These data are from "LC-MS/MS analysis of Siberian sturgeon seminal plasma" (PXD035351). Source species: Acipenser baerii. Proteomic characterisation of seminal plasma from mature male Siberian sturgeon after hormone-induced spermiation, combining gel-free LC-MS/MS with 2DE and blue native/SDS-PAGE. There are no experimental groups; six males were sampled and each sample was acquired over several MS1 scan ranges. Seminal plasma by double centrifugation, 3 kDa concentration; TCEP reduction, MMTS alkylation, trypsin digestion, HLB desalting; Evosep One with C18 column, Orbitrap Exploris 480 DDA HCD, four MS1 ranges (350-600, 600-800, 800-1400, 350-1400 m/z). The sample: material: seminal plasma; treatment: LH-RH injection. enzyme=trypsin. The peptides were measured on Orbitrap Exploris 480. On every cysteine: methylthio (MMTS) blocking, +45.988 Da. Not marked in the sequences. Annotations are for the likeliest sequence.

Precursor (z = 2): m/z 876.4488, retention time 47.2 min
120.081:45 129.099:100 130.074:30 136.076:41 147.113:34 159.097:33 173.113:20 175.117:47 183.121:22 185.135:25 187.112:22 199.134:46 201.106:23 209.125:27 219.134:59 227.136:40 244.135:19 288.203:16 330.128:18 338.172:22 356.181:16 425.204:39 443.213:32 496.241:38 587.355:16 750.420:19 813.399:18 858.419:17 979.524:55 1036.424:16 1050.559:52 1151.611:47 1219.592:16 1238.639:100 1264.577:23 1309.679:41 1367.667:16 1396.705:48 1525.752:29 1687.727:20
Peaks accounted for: 136.08 immonium Y; 175.12 y1; 209.13 b2-18; 227.14 b2; 288.20 y2; 338.17 b3-18; 356.18 b3; 425.20 b4-18; 443.21 b4; 496.24 b5-18; 587.36 y5; 750.42 y6; 979.52 y8; 1050.56 y9; 1151.61 y10; 1238.64 y11; 1309.68 y12; 1396.71 y13; 1525.75 y14
Candidates:
1. (+26.02)-ISESASTATQYAVELR (0.85)
Modified residues: an acetaldehyde adduct on the N-terminus; Error: +5.3 ppm; Explained intensity: 54%; Backbone bonds with an ion: 11 of 15; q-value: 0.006; Source protein: Apolipoprotein A-IV (apoeb, A0AAD8CTK5); Position in protein: 67-82